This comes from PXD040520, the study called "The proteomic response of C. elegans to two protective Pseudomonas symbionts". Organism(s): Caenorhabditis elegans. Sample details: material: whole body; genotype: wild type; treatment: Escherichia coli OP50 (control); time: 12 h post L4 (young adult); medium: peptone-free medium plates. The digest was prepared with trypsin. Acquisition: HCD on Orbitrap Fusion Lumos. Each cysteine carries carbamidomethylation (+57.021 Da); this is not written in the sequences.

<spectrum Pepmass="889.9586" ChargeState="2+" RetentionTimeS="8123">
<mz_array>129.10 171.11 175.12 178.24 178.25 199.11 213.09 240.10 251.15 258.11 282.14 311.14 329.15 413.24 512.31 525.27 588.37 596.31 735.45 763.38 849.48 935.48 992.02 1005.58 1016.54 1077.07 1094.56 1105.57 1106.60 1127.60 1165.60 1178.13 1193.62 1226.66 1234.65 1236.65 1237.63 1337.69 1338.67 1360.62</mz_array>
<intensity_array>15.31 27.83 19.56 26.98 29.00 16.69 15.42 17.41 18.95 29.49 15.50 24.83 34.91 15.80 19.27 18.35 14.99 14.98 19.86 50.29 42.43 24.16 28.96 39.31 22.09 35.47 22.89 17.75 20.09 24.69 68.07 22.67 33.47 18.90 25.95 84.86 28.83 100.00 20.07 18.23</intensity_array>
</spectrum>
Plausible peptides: {"EGAALTACGVNFLQSLK": "near certain, 99%"}
Formula: C77H127N21O25S
Monoisotopic mass: 1777.9033 Da
Precursor error: -0.3 ppm
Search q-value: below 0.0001
Species: Caenorhabditis elegans
Neutral mass: 1777.903 Da
Stretches of unproven order: E1-A3, G9-V10, L13-K17
Ions assigned: [(588.37, "y(5)"), (735.45, "y(6)"), (849.48, "y(7)"), (1005.58, "y(9)"), (1165.60, "y(10)"), (1236.65, "y(11)"), (1337.69, "y(12)"), (258.11, "b(3)"), (329.15, "b(4)"), (129.10, "y(1)-H2O"), (240.10, "b(3)-H2O"), (311.14, "b(4)-H2O"), (525.27, "b(6)-H2O"), (596.31, "b(7)-H2O")]